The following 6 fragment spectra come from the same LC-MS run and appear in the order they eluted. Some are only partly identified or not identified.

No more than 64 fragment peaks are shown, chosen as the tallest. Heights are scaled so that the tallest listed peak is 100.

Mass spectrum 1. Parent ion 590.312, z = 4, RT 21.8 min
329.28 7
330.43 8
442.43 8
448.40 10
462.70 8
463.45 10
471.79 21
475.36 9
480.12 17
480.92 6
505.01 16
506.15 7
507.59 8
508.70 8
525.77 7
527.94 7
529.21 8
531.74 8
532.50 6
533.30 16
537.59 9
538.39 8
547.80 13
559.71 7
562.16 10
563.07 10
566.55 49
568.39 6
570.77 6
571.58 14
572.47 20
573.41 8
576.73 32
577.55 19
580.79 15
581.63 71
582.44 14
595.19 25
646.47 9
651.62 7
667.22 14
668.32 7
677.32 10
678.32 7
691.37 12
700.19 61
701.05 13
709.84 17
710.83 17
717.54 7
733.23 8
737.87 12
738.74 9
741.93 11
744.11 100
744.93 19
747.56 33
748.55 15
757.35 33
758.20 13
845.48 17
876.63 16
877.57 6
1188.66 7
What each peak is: 733.23 y6, 1188.66 y10, 595.19 y10^2, 737.87 y13^2, 757.35 b14^2, 576.73 b11-18^2, 691.37 b13-18^2
What it could be: {"DQ[+0.9840]IVDLTVGNNKTLLDIDNTR": "tentative, 45%", "DQIVDLTVGN[+0.9840]NKTLLDIDNTR": "doubtful, 25%", "DQIVDLTVGNN[+0.9840]KTLLDIDNTR": "doubtful, 15%"}

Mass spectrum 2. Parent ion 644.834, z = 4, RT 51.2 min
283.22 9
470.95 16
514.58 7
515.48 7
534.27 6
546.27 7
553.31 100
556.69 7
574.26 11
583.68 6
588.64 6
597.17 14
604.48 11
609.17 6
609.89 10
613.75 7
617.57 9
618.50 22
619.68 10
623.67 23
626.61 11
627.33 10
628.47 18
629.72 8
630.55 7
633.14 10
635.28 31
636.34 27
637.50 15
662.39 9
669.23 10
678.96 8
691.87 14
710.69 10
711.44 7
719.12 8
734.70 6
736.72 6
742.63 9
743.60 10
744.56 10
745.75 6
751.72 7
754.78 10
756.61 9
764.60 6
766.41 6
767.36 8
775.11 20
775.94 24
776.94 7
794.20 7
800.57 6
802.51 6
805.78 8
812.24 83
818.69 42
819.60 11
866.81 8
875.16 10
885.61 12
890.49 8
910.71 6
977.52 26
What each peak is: 775.11 y12^2, 818.69 y13^2, 875.16 y14^2, 910.71 y15^2, 669.23 b6, 756.61 b7, 470.95 b9^2, 635.28 b12^2, 691.87 b13^2
What it could be: {"KKDALLSALSIQNYHLEC[+57.0215]NETK picked at isotope +1": "leaning, 70%", "KKDALLSALSIQ[+0.9840]NYHLEC[+57.0215]NETK": "doubtful, 10%", "KKDALLSALSIQN[+0.9840]YHLEC[+57.0215]NETK": "doubtful, 5%"}

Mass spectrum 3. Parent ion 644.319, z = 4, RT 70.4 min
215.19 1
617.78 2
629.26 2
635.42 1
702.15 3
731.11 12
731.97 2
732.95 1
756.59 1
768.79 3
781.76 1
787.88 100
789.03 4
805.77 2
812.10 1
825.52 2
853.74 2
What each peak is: 702.15 y18^3, 731.11 y19^3
What it could be: {"TLGISPFH[+57.0215]EFADVVFTANDSGHR": "doubtful, 20%", "TLGISPFHE[+57.0215]FADVVFTANDSGHR": "doubtful, 10%"}

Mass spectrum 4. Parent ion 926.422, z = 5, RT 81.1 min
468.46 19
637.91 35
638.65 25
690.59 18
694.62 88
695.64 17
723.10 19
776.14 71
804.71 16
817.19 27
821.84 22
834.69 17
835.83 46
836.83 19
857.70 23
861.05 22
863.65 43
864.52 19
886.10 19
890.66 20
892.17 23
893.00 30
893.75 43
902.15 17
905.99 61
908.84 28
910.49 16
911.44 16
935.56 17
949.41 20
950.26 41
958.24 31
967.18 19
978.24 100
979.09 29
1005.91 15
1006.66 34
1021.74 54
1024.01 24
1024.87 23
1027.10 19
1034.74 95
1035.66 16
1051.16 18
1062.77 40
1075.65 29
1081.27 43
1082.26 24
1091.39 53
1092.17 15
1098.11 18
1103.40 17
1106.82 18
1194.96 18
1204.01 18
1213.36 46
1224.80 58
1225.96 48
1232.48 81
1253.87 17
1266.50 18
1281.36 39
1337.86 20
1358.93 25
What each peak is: 1034.74 y17^2, 1091.39 y18^2, 905.99 y22^3, 1027.10 y25^3, 1081.27 y26^3, 935.56 b7, 468.46 b7^2, 637.91 b10^2, 694.62 b11^2, 776.14 b12^2, 893.00 b14^2, 1021.74 b16^2, 1224.80 b19^2, 1281.36 b20^2, 1337.86 b21^2 or b32^3
What it could be: {"RHPYFYAPELLYYAEQYNEILTQC[+57.0215]C[+57.0215]AEAD[+57.0215]KESC[+57.0215]LTPK": "doubtful, 15%", "RHPYFYAPELLYYAEQYNEILTQC[+57.0215]C[+57.0215]AE[+57.0215]ADKESC[+57.0215]LTPK": "doubtful, 10%", "RHPYFYAPELLYYAEQYNEILTQC[+57.0215]C[+57.0215]AEADKE[+57.0215]SC[+57.0215]LTPK": "doubtful, 5%"}

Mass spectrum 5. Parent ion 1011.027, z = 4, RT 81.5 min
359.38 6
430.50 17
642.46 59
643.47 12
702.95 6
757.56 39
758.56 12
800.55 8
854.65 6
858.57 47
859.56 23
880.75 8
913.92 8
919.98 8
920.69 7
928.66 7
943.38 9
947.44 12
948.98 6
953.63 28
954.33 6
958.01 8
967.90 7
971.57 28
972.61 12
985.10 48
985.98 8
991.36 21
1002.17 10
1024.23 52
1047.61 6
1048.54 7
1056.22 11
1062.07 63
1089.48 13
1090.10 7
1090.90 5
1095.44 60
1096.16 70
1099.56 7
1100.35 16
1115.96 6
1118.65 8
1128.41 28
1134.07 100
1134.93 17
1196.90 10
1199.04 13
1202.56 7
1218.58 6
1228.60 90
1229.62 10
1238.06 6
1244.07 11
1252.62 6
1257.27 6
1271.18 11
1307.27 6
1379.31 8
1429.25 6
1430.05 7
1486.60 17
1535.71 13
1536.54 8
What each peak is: 359.38 y3, 430.50 y4, 642.46 y6, 757.56 y7, 858.57 y8, 971.57 y9, 1238.06 b11, 1099.56 b20^2, 1429.25 b26^2, 1535.71 b28^2, 1024.23 b28^3, 1134.07 b31^3, 953.63 y9-18 or b26^3, 643.47 y6 13C, 758.56 y7 13C, 859.56 y8 13C, 972.61 y9 13C
What it could be: {"VLTPTQVMNRPSSISWDGLDPGKLYTLVLTDPDAPSR picked at isotope +1": "tentative, 45%", "VLTPTQVMN[+0.9840]RPSSISWDGLDPGKLYTLVLTDPDAPSR": "doubtful, 20%", "VLTPTQ[+0.9840]VMNRPSSISWDGLDPGKLYTLVLTDPDAPSR": "doubtful, 20%"}

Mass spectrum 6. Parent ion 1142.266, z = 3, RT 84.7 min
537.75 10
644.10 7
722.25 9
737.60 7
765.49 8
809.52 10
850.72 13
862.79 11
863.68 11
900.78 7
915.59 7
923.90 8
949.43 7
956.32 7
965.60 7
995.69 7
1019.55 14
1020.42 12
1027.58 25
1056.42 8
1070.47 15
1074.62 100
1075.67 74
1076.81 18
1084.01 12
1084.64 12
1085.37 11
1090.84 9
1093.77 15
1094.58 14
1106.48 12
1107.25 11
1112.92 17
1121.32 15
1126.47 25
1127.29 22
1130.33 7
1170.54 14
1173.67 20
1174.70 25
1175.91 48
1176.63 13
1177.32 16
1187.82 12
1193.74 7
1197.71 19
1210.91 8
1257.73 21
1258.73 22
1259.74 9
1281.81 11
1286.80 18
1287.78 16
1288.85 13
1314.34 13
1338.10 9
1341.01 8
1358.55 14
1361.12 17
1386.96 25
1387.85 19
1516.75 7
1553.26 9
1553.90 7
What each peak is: 765.49 y7, 1074.62 y10, 1173.67 y11, 1286.80 y12, 644.10 y12^2, 850.72 y17^2, 1019.55 y20^2, 1084.01 y21^2, 809.52 b8, 1027.58 b10, 1257.73 b12, 956.32 b18^2, 1126.47 b22^2, 1175.91 b23^2, 1281.81 b25^2, 1075.67 y10 13C, 1287.78 y12 13C
What it could be: {"ALQDPNVAAFMVEPIQGEAGVIVPDPGYLTGVR picked at isotope +1": "leaning, 75%"}

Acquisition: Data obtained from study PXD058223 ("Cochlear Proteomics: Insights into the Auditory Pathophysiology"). Taxonomy: Mus musculus. Sample conditions: strain: BALB/c; material: cochlea. Protease: trypsin. MS instrument: LTQ Orbitrap Velos | fragmentation: CID. Low-resolution MS/MS; allow 0.5 m/z on fragment masses.